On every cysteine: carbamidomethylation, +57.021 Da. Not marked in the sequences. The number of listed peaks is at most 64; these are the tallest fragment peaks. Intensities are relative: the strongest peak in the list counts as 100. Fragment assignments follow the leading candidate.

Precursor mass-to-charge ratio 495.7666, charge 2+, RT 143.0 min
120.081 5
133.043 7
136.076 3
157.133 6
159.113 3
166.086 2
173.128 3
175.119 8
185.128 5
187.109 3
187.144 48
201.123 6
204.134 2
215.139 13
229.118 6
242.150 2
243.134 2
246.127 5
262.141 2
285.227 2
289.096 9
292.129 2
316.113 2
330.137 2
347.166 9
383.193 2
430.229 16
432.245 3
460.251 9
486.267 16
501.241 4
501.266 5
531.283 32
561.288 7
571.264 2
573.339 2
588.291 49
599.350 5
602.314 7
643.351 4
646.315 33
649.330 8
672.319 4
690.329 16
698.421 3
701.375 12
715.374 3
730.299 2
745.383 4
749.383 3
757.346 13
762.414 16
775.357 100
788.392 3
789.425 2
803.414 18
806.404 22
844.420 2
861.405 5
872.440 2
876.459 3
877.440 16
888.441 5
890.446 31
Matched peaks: 806.404 -> y8, 430.229 -> y4, 877.440 -> y9, 602.314 -> y6, 157.133 -> a2, 120.081 -> immonium F, 185.128 -> b2, 501.266 -> y5, 187.109 -> y2-NH3, 788.392 -> y8-H2O, 749.383 -> y7, 844.420 -> b9, 242.150 -> b3, 204.134 -> y2
Leading candidate: IAGFTAPEGK (0.99)
Modifications: none | Molecular formula: C45H71N11O14 | Mass error: +0.5 ppm | Explained intensity: 15% | Bonds covered: 8 of 9 | Protein's organism: Schaalia odontolytica | Neutral mass: 989.519 Da | Cleavage: one end was not made by the enzyme

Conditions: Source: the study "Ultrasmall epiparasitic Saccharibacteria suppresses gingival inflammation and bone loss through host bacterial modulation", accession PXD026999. Sample species: Schaalia odontolytica. Sample details: material: cell wall; medium: brain heart infusion (BHI) broth; time: 24 h growth; extract: mutanolysin-released cell wall proteins. Protease for the digest: trypsin. Instrument of acquisition: Orbitrap Fusion.